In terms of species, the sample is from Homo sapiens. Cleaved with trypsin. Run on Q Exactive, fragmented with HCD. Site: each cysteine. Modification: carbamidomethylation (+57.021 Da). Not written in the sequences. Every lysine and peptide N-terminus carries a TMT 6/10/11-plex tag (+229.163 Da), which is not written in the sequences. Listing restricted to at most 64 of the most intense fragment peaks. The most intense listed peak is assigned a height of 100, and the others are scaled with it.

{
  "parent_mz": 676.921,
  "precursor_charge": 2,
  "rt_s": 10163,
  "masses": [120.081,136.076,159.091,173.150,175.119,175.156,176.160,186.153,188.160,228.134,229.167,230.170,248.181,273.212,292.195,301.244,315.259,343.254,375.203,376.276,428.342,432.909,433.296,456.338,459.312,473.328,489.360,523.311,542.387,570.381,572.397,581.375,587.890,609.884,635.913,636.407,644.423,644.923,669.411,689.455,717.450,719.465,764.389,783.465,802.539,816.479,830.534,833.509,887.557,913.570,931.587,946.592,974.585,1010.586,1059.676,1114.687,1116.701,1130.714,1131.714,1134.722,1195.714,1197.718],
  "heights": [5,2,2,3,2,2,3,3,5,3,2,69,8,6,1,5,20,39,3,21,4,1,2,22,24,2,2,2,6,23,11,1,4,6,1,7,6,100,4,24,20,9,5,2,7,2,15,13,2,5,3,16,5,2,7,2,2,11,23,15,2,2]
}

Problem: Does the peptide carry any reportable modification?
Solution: Yes. The peptide carries the following: oxidation on M6.

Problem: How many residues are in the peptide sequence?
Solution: Residue count: 7.

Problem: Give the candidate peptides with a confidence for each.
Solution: LLNFLM[+15.9949]K (confident, 99%)

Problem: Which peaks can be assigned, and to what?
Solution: 376.28 y1, 523.31 y2, 783.47 y4, 1010.59 y6, 343.25 b1, 456.34 b2, 570.38 b3, 717.45 b4, 830.53 b5, 459.31 y2-CH4SO, 572.40 y3-CH4SO, 719.47 y4-CH4SO, 833.51 y5-CH4SO, 946.59 y6-CH4SO, 913.57 b6-CH4SO, 315.26 a1, 428.34 a2, 542.39 a3, 689.46 a4, 802.54 a5, 644.92 parent-CH4SO++, 375.20 int. LNF, 120.08 imm(F), 230.17 intact tag